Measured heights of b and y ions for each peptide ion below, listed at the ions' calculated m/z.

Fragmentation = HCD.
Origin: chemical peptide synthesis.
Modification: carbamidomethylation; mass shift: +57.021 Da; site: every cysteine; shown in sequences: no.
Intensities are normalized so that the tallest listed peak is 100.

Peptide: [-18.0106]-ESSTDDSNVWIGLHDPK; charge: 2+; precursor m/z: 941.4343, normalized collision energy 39
147.113;21 (y1)
199.071;5 (b2)
244.166;100 (y2)
286.103;12 (b3)
359.193;7 (y3)
387.151;8 (b4)
496.251;23 (y4)
502.178;14 (b5)
609.336;4 (y5)
617.205;16 (b6)
666.357;31 (y6)
704.237;13 (b7)
779.441;14 (y7)
818.280;3 (b8)
917.348;20 (b9)
965.520;17 (y8)
1064.589;3 (y9)
1103.428;2 (b10)
1178.632;3 (y10)

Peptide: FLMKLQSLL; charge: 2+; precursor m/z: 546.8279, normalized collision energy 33
132.102;61 (y1)
245.186;23 (y2)
261.160;97 (b2)
332.218;4 (y3)
381.223;6 (b6++)
392.200;9 (b3)
424.739;6 (b7++)
460.277;9 (y4)
520.295;8 (b4)
573.361;9 (y5)
633.379;30 (b5)
761.438;22 (b6)
832.496;100 (y7)
848.470;94 (b7)
945.580;16 (y8)
961.554;14 (b8)

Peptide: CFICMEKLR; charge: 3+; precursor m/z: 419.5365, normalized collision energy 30
175.119;33 (y1)
288.203;17 (y2)
308.106;10 (b2)
338.694;8 (y5++)
416.298;24 (y3)
418.710;100 (y6++)
421.190;14 (b3)
475.252;50 (y7++)
545.341;41 (y4)
548.786;20 (y8++)
676.381;53 (y5)
836.412;59 (y6)

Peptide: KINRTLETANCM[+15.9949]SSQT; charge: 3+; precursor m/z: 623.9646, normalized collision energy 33
120.066;100 (y1)
242.186;5 (b2)
248.124;31 (y2)
335.156;5 (y3)
363.735;10 (b6++)
428.256;25 (b7++)
478.780;25 (b8++)
512.330;5 (b4)
514.298;37 (b9++)
571.320;86 (b10++)
651.335;86 (b11++)
724.853;48 (b12++)
726.462;14 (b6)
768.369;28 (b13++)
811.885;17 (b14++)
855.505;27 (b7)
871.396;6 (y15++)
875.914;11 (b15++)
956.552;6 (b8)
1027.589;17 (b9)
1141.632;14 (b10)

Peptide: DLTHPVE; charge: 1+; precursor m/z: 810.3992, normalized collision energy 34
148.060;2 (y1)
229.118;9 (b2)
247.129;10 (y2)
330.166;8 (b3)
344.182;69 (y3)
467.225;100 (b4)
481.241;24 (y4)
564.278;11 (b5)
582.288;7 (y5)
663.346;13 (b6)
695.372;4 (y6)

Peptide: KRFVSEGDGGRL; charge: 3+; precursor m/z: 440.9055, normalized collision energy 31
132.102;2 (y1)
201.627;4 (y4++)
259.140;26 (y5++)
266.174;4 (b4++)
285.203;5 (b2)
287.651;5 (y6++)
288.203;3 (y2)
309.690;2 (b5++)
345.224;15 (y3)
374.211;4 (b6++)
402.246;97 (y4)
402.722;3 (b7++)
432.272;7 (b3)
460.235;4 (b8++)
517.273;49 (y5)
531.340;19 (b4)
574.294;100 (y6)
596.807;5 (y11++)
618.372;10 (b5)
703.337;13 (y7)
747.415;10 (b6)
790.369;11 (y8)
804.436;6 (b7)

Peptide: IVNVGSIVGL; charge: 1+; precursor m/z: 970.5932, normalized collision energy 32
132.102;2 (y1)
189.123;3 (y2)
213.160;25 (b2)
288.192;8 (y3)
327.203;100 (b3)
426.271;23 (b4)
483.293;11 (b5)
570.325;34 (b6)
644.398;2 (y7)
683.409;12 (b7)
782.477;3 (b8)

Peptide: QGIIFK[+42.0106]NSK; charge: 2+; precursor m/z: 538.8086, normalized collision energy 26
147.113;3 (y1)
186.087;11 (b2)
234.145;6 (y2)
299.171;28 (b3)
333.184;7 (y5++)
348.188;13 (y3)
389.727;18 (y6++)
412.255;3 (b4)
446.269;3 (y7++)
518.293;37 (y4)
559.324;1 (b5)
665.362;100 (y5)
778.446;55 (y6)
891.530;11 (y7)
930.504;1 (b8)
948.551;7 (y8)

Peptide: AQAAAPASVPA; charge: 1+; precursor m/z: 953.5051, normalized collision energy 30
187.108;38 (y2)
200.103;34 (b2)
271.140;60 (b3)
342.177;80 (b4)
413.214;100 (b5)
510.267;79 (b6)
541.298;51 (y6)
581.304;31 (b7)
668.336;25 (b8)
767.405;46 (b9)

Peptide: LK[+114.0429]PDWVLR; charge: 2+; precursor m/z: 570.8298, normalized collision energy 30
175.119;2 (y1)
356.229;11 (b2)
393.219;3 (y6++)
514.288;9 (y7++)
573.351;11 (y4)
688.378;1 (y5)
785.430;100 (y6)

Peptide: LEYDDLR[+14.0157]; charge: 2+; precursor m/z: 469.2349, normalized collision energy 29
189.135;5 (y1)
243.134;34 (b2)
302.219;46 (y2)
348.172;2 (y5++)
417.246;13 (y3)
532.273;17 (y4)
695.336;100 (y5)
824.378;30 (y6)

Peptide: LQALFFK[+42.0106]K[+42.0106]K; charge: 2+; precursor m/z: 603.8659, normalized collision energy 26
147.113;4 (y1)
242.150;54 (b2)
313.187;37 (b3)
317.218;6 (y2)
391.234;3 (y5++)
426.271;6 (b4)
483.295;2 (y7++)
487.324;9 (y3)
547.324;5 (y8++)
573.340;2 (b5)
634.392;24 (y4)
781.461;45 (y5)
894.545;31 (y6)
965.582;100 (y7)
1060.619;1 (b8)
1093.641;2 (y8)

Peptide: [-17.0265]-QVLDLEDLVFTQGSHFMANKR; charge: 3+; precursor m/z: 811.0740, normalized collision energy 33
175.119;25 (y1)
211.108;5 (b2)
303.214;5 (y2)
324.192;31 (b3)
417.257;5 (y3)
439.219;100 (b4)
452.235;4 (y7++)
488.294;14 (y4)
495.751;4 (y8++)
552.303;20 (b5)
588.291;9 (y10++)
619.334;14 (y5)
638.814;35 (y11++)
681.345;8 (b6)
712.349;71 (y12++)
761.883;47 (y13++)
766.403;15 (y6)
796.372;5 (b7)
818.425;30 (y14++)
875.938;41 (y15++)
903.462;16 (y7)
940.460;46 (y16++)
990.494;8 (y8)
997.002;21 (y17++)
1047.515;29 (y9)
1054.515;15 (y18++)
1175.574;16 (y10)
1276.621;17 (y11)
1423.690;20 (y12)